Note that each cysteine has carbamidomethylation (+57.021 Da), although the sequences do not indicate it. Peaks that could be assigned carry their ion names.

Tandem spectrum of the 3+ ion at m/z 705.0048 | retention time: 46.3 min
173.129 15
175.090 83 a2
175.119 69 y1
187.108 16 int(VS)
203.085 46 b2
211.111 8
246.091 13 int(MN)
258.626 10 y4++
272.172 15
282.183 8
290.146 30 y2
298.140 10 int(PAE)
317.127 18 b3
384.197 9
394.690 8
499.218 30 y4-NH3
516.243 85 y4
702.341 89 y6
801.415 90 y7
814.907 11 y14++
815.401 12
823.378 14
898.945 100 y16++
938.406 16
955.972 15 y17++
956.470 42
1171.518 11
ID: AMNPAEDRENAIVSVPEDR
Confidence: probable, 90%
Formula: C86H141N27O33S | Monoisotopic mass: 2111.9906 Da | Matched intensity: 82% | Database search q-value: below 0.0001 | Protein: GmrSD restriction endonucleases N-terminal domain-containing protein (Pden_1528, A1B284) | Residues: 133-151

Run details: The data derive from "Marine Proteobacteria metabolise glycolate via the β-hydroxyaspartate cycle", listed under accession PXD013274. The sample under study is from Paracoccus denitrificans PD1222. The sample: strain: PD1222; material: cells; time: mid-exponential phase; extract: SDS lysate, tryptic peptides (SP3). Cleavage enzyme: trypsin. Instrument used: Q Exactive.